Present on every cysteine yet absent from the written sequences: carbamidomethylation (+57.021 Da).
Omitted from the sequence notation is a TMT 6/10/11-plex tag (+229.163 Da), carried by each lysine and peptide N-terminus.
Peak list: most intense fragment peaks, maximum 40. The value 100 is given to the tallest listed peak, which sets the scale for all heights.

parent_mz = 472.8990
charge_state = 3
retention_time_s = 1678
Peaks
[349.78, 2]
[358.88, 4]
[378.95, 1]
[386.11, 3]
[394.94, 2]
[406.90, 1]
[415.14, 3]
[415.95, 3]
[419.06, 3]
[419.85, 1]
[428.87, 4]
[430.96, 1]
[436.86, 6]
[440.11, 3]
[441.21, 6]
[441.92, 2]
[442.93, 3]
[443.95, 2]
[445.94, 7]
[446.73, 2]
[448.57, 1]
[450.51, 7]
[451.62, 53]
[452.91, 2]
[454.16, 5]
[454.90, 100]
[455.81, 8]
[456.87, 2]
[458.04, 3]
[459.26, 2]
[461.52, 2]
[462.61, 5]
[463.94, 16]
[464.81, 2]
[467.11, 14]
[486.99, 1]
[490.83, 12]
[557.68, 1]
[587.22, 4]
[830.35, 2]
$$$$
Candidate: TQQNEHM[Oxidation]QR
Estimated probability: 0.65
Precursor neutral mass: 1415.675 Da
Peak identities: 358.88 -> y5(2+), 441.21 -> b2-18, 467.11 -> precursor-18(3+)

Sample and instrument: Material from Rattus norvegicus was analysed. Recorded for this sample: strain: Han Wistar (RjHan:WI); time: 12 weeks on diet; diet: CDAA and CSAA animals mixed in one TMT plex. Proteolysis: trypsin. Measured on Orbitrap Fusion Lumos (CID). Expect fragment mass errors of up to 0.5 m/z.